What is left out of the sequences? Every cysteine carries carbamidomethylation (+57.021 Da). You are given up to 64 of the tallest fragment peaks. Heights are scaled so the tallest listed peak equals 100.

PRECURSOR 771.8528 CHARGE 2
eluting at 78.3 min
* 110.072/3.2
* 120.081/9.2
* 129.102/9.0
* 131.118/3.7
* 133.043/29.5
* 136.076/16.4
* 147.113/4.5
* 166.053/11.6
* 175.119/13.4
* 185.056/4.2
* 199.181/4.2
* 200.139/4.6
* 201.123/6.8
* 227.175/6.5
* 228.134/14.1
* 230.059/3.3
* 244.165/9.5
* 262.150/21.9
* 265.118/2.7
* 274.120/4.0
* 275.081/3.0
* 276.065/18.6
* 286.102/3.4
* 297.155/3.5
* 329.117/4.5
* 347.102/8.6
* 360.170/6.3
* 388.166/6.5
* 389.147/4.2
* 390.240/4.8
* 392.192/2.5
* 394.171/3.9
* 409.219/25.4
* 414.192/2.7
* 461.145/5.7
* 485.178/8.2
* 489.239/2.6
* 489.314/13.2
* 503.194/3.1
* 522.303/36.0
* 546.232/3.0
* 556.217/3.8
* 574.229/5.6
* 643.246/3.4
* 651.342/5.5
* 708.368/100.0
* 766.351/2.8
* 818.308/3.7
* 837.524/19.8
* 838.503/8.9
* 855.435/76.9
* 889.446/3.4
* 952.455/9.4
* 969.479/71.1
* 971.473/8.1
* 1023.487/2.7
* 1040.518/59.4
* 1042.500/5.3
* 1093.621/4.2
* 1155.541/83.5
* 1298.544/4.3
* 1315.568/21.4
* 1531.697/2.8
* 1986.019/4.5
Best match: GGLCDANFGELFSR (almost certain)
Calculated monoisotopic mass: 1541.6933 Da | Share of listed intensity explained: 78% | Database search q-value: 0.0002 | Taxon: Drosophila melanogaster | Precursor neutral mass: 1541.691 Da | Residues whose order the peaks leave open: G1-L3
Annotation:
y_6	708.368
y_10	1155.541
y_7	855.435
y_8	969.479
y_9	1040.518
y_4	522.303
imm(C(cam))	133.043
y_3	409.219
y_2	262.150
y_11	1315.568
CD internal	276.065
b_3	228.134
y_1	175.119
y_8-NH3	952.455
imm(F)	120.081
CDA internal	347.102
b_5-H2O	485.178
b_4	388.166
a_4	360.170
CDAN internal	461.145
b_6	574.229
y_5	651.342
a_3	200.139
y_11-NH3	1298.544
LCD internal	389.147
LC internal	274.120
b_6-H2O	556.217
b_8-NH3	818.308
b_5	503.194
a_6	546.232
y_9-NH3	1023.487
y_3-NH3	392.192

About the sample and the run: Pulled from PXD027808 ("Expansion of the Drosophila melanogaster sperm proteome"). Species of origin: Drosophila melanogaster. The peptides come from proteins digested with trypsin. The data come from Q Exactive.